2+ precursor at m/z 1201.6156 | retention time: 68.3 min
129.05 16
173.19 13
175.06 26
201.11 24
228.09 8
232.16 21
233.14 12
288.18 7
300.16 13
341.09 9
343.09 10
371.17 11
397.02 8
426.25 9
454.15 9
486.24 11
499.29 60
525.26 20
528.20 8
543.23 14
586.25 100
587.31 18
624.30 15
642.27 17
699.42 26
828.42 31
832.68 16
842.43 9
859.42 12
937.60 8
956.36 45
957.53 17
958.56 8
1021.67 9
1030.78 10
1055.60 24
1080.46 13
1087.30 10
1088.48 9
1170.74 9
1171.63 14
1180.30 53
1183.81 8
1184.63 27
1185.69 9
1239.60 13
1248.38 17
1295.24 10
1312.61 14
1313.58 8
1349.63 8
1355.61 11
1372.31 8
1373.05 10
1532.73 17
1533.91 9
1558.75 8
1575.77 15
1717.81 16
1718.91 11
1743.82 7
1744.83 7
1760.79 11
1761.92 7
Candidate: TVVADGVGQGYK[Carbamyl]EVQEISPNLR - 0.90
Theoretical neutral mass: 2401.2238 Da; Share of listed intensity explained: 58%; Measured neutral mass: 2401.217 Da; Residues the ladder does not order: T1-V2, G8-Q9, G10-Y11, E16-I17, P19-N20
Assigned peaks: 175.06 -> y(1) +R, 288.18 -> y(2) +L, 499.29 -> y(4) +PN, 586.25 -> y(5) +S, 828.42 -> y(7) +EI, 956.36 -> y(8) +Q, 1055.60 -> y(9) +V, 1184.63 -> y(10) +E, 1355.61 -> y(11) +K[Carbamyl], 1575.77 -> y(13) +GY, 1760.79 -> y(15) +GQ, 201.11 -> b(2) +TV, 300.16 -> b(3) +V, 371.17 -> b(4) +A, 486.24 -> b(5) +D, 543.23 -> b(6) +G, 642.27 -> b(7) +V, 1558.75 -> y(13)-NH3, 1743.82 -> y(15)-NH3, 525.26 -> b(6)-H2O, 624.30 -> b(7)-H2O, 173.19 -> a(2), 699.42 -> y(6) or b(8), 587.31 -> y(5) iso1, 957.53 -> y(8) iso1, 1185.69 -> y(10) iso1, 1744.83 -> y(15)-NH3 iso1, 1761.92 -> y(15) iso1

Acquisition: Protease used: trypsin. Note that the data were acquired on Orbitrap Fusion with HCD fragmentation. Fragment tolerance: 0.5 m/z.